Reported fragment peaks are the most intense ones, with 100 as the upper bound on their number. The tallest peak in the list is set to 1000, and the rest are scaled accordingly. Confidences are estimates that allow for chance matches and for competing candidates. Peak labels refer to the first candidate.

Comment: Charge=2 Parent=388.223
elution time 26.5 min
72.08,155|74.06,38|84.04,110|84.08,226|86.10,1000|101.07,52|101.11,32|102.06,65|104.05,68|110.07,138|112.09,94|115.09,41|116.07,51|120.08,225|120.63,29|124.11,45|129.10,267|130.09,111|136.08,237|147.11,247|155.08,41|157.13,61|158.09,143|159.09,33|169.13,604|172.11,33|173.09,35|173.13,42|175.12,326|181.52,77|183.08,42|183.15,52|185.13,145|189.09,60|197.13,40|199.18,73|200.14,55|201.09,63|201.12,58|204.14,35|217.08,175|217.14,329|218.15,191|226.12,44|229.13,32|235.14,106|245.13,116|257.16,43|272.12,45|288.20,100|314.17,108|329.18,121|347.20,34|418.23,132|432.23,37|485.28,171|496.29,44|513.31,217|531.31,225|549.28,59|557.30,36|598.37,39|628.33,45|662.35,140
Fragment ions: 84.04 imm E-H2O, 84.08 imm K-NH3, 86.10 imm L/I, 101.11 imm K, 102.06 imm E, 104.05 imm M, 129.10 y1-H2O, 130.09 y1-NH3, 147.11 y1, 200.14 y2-H2O, 201.12 y2-NH3, 217.14 a2, 218.15 y2, 245.13 b2, 272.12 int. AEA, 314.17 int. LAE, 329.18 y3-H2O, 347.20 y3, 418.23 y4, 531.31 y5, 662.35 y6
Interpretation: LMLAEAK, secure
Modifications: none | Formula: C34H62N8O10S | Calculated monoisotopic mass: 774.4310 Da | Share of listed intensity explained: 47% | Bonds covered: 6 of 6 | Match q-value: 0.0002 | Order taken from the database: none

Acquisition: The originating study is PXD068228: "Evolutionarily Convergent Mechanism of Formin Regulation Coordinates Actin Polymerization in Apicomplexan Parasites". In terms of species, the sample is from Toxoplasma gondii ME49. Cleaved with trypsin. Spectrometer: Orbitrap Eclipse.